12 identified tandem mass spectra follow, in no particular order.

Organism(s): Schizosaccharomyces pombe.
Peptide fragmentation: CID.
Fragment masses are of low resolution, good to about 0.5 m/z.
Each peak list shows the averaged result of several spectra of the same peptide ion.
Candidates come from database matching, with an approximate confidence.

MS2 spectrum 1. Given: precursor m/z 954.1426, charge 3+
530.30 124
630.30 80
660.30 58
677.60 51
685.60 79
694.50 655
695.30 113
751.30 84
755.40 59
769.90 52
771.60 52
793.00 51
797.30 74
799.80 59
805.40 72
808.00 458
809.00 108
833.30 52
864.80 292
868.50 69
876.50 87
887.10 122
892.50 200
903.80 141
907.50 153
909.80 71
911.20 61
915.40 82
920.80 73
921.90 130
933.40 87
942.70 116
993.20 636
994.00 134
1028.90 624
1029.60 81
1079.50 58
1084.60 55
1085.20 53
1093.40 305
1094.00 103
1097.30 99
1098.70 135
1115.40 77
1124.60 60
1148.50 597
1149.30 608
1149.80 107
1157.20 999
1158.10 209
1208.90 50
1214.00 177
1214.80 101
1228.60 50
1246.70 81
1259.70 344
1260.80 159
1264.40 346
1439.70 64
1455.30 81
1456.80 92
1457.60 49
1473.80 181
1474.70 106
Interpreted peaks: b5-H2O at 530.30; y11++ at 630.30; y12++ at 694.50; y13++ at 751.30; b7 at 805.40; y14++ at 808.00; y7 at 833.30; y15++ at 864.80; b8 at 876.50; y24+++ at 892.50; b9-H2O at 915.40; b9 at 933.40; y18++ at 993.20; y19++ at 1028.90; y20++ at 1093.40; b11-H2O at 1115.40; y21++ at 1157.20; y22++ at 1214.00; b12-H2O at 1228.60; b12 at 1246.70; y11 at 1259.70; y11 13C at 1260.80; y23++ at 1264.40; b14 at 1473.80; b14 13C at 1474.70
Peptide candidates:
* GEM(ox)TIQEAGSILNIKPESLEEGELEK (prob. 99%)

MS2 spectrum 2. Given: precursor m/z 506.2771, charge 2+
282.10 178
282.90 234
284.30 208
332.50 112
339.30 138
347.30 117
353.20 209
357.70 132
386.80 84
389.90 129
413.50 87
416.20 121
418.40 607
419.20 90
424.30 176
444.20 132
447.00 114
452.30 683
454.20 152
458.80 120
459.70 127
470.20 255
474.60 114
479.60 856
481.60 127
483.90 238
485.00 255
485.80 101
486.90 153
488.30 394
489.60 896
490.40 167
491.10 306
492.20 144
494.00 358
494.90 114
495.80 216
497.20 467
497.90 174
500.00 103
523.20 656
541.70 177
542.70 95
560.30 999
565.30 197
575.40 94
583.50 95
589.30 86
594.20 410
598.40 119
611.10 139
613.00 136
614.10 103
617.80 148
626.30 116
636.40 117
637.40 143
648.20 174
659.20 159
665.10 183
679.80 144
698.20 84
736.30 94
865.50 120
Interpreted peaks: y3 at 347.30; b3 at 353.20; y4 at 418.40; y4 13C at 419.20; a4 at 424.30; b4 at 452.30; y5 at 489.60; p-H2O++ at 497.20; b5 at 523.20; y6 at 560.30; b6 at 594.20; y7 at 659.20; b8 at 736.30; b9 at 865.50
Peptide candidates:
* E(pyro)QIVAAAAEK (prob. 99%)

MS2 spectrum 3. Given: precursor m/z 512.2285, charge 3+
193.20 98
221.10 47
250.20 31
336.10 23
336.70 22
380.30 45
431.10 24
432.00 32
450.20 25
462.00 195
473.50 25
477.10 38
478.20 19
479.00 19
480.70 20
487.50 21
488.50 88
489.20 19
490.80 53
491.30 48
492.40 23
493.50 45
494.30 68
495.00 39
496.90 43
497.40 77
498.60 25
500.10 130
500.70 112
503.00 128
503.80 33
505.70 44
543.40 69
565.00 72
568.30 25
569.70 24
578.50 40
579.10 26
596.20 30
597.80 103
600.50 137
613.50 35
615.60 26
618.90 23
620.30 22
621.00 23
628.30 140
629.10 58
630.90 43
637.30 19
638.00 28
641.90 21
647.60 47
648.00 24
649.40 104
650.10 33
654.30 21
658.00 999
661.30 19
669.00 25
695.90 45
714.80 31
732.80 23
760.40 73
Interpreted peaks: a2 at 193.20; b2 at 221.10; b3 at 336.10; b4 at 450.20; y7++ at 462.00; y9++ at 600.50; y10++ at 658.00
Peptide candidates:
* GYDNYYSFVHNR (prob. 99%)

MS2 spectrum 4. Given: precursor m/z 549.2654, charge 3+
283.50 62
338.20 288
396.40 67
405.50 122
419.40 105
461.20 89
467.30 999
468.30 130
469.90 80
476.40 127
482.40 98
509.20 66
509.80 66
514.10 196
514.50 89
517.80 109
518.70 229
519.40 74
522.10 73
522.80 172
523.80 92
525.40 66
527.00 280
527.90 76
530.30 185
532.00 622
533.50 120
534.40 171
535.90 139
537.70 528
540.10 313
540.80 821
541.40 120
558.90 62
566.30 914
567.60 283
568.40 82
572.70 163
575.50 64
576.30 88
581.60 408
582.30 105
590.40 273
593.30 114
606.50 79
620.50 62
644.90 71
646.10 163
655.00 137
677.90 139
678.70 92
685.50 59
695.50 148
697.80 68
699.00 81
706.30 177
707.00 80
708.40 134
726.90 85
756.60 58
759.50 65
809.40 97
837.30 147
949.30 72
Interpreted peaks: y2 at 338.20; b8++ at 419.40; y3 at 467.30; y3 13C at 468.30; y7++ at 469.90; b9++ at 476.40; b10-H2O++ at 532.00; b10++ at 540.80; y4 at 566.30; b11++ at 590.40; b6 at 593.30; y10++ at 620.50; b12++ at 655.00; y5 at 695.50; b7 at 708.40; y6 at 809.40
Peptide candidates:
* GHVLSVDENEVEYR (prob. 99%)

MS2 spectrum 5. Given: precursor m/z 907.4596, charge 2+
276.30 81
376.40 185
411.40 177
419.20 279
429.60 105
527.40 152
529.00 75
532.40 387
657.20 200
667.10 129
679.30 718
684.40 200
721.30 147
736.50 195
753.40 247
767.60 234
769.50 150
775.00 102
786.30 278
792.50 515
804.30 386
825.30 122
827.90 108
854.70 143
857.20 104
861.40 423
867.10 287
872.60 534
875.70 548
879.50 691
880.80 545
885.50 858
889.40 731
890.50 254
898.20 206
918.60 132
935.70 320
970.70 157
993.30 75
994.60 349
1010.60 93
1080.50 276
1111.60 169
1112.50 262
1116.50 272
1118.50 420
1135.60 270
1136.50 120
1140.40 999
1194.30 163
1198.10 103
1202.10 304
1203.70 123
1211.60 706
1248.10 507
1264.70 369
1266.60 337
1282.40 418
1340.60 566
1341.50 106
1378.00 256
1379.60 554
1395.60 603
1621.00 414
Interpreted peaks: y3 at 419.20; y4 at 532.40; b6-NH3 at 657.20; y5 at 679.30; y6 at 792.50; y7 at 879.50; p-H2O++ at 898.20; y8 at 993.30; b10 at 1135.60; b10 13C at 1136.50; y9 at 1140.40; y10 at 1211.60; b11-H2O at 1264.70; b11 at 1282.40; y11 at 1340.60; y11 13C at 1341.50; b12 at 1395.60
Peptide candidates:
* FINVEAFNSLFIDER (prob. 99%)

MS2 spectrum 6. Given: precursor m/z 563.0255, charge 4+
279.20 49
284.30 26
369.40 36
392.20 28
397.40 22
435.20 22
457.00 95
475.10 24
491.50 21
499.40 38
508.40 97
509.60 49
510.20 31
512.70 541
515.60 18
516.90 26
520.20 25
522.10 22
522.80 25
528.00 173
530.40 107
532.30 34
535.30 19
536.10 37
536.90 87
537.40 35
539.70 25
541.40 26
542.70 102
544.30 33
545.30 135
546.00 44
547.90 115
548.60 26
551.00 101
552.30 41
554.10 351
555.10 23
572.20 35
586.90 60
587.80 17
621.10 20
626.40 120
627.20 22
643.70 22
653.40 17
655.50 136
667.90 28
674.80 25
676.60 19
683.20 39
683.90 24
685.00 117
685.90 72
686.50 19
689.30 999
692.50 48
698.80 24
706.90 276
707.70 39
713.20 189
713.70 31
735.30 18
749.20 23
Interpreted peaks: y12+++ at 457.00; b10-H2O++ at 530.40; y16+++ at 626.40; y17+++ at 655.50; y12++ at 685.00; y18+++ at 689.30
Peptide candidates:
* IATSYGC(cam)KPVAGM(ox)LSHQQER (prob. 98%)

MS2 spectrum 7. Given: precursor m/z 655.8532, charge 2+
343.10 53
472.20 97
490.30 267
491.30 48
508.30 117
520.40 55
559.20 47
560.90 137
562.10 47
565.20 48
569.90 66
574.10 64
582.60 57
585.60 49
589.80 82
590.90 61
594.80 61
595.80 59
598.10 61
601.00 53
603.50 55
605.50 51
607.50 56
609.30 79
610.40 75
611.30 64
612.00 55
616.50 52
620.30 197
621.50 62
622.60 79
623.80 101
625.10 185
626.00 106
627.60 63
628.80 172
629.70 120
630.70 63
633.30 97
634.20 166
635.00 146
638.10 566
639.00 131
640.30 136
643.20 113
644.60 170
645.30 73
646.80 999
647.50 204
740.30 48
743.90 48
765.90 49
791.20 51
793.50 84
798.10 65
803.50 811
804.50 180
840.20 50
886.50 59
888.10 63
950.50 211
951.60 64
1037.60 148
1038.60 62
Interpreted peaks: b4-H2O at 343.10; b5-H2O at 490.30; b5-H2O 13C at 491.30; b5 at 508.30; y4 at 520.40; y5 at 607.50; p-H2O++ at 646.80; y7 at 803.50; y7 13C at 804.50; y8 at 950.50; y8 13C at 951.60; y9 at 1037.60; y9 13C at 1038.60
Peptide candidates:
* DGTSFPVSFLLK (prob. 99%)

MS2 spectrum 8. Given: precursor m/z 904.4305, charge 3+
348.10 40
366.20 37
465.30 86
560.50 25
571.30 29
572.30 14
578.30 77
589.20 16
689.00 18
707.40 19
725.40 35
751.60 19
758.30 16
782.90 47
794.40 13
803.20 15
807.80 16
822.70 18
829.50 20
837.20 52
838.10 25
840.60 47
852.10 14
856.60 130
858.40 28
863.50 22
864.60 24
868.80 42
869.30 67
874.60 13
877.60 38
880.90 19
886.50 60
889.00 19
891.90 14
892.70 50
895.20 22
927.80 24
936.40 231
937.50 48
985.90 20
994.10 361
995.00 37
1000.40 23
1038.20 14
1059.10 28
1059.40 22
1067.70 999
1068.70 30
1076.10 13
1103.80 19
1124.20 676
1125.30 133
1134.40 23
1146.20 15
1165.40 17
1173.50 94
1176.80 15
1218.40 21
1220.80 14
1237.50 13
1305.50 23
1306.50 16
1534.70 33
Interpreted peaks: b3-H2O at 348.10; b3 at 366.20; b4 at 465.30; b5 at 578.30; b6 at 725.40; y21+++ at 837.20; y15++ at 856.60; y16++ or b16++ at 936.40; y17++ at 994.10; b8 at 1000.40; y18++ at 1067.70; y19++ at 1124.20; y20++ at 1173.50
Peptide candidates:
* DSYVIFDC(cam)PGQVELFTNHNSLQK (prob. 90%)

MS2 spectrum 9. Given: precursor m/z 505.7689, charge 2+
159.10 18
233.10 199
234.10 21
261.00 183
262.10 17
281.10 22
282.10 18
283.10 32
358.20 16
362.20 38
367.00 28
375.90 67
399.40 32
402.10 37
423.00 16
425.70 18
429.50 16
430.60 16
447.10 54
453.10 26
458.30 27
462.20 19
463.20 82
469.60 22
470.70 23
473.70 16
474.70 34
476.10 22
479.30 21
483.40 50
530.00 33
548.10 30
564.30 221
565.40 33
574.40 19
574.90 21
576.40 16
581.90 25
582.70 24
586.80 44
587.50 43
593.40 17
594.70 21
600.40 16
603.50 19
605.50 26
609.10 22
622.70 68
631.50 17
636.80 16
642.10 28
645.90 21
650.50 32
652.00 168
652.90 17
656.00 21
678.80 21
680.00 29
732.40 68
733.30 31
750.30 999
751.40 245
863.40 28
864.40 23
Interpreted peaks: a2 at 233.10; b2 at 261.00; y3 at 362.20; b3 at 447.10; y4 at 463.20; b4 at 548.10; y5 at 564.30; y5 13C at 565.40; y6-H2O at 732.40; y6 at 750.30; y6 13C at 751.40; y7 at 863.40
Peptide candidates:
* FLWTTSQK (prob. 99%)

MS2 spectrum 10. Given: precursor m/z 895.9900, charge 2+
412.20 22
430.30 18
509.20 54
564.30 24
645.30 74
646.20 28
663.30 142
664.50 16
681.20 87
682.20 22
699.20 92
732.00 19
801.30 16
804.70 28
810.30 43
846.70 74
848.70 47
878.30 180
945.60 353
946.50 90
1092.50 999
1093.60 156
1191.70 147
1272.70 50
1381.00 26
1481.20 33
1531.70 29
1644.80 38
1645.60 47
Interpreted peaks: b3 at 412.20; b6-H2O at 681.20; b6-H2O 13C at 682.20; b6 at 699.20; y7 at 848.70; y8 at 945.60; y8 13C at 946.50; y9 at 1092.50; y9 13C at 1093.60; y10 at 1191.70; b11-H2O at 1272.70; b13 at 1531.70; b14 at 1644.80
Peptide candidates:
* FYTSTVFPSFLQILK (prob. 99%)

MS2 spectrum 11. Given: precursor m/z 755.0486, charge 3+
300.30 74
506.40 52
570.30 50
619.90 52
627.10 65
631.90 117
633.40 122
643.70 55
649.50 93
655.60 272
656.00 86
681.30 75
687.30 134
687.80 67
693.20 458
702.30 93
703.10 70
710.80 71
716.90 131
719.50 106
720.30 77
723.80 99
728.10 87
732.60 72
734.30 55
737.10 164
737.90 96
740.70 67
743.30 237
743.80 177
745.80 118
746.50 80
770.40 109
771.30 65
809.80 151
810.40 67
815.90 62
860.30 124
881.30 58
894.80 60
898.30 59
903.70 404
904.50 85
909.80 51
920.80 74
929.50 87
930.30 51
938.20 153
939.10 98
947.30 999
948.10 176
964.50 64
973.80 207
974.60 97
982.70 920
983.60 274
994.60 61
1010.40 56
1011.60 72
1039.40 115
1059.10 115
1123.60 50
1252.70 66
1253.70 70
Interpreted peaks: b3 at 300.30; y16+++ at 631.90; y5 at 633.40; y17+++ at 655.60; y18+++ at 693.20; y19+++ at 716.90; y6 at 770.40; y6 13C at 771.30; y13++ at 809.80; b15++ at 815.90; y14++ at 860.30; y7 at 898.30; y15++ at 903.70; y16-H2O++ at 938.20; y16++ at 947.30; y17++ at 982.70; b10 at 1010.40; y8 at 1011.60; y18++ at 1039.40; b19++ at 1059.10; b11 at 1123.60; b12 at 1252.70; y10 at 1253.70
Peptide candidates:
* DALASSTHQVLELQHTQQEK (prob. 99%)

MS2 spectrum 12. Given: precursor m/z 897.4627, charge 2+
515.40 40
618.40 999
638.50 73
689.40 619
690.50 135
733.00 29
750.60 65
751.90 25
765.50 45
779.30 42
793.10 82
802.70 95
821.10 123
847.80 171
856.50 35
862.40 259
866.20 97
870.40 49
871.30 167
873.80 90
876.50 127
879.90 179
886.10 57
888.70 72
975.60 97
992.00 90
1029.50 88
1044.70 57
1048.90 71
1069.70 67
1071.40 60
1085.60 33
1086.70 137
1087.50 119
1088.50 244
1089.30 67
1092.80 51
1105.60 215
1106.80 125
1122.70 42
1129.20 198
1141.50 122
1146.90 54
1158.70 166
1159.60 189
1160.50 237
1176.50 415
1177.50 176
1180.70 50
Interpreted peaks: y10++ at 515.40; y6 at 618.40; y7 at 689.40; b8 at 765.50; y8 at 802.70; b9-NH3 at 862.40; p-H2O++ at 888.70; b10-NH3 at 975.60; y10 at 1029.50; y11-NH3 at 1069.70; y11 at 1086.70; b11-NH3 at 1088.50; b11-NH3 13C at 1089.30; b11 at 1105.60; b12-H2O at 1158.70; b12-NH3 at 1159.60; b12 at 1176.50; b12 13C at 1177.50
Peptide candidates:
* GSSEYALGNLLAPGAFAR (prob. 90%)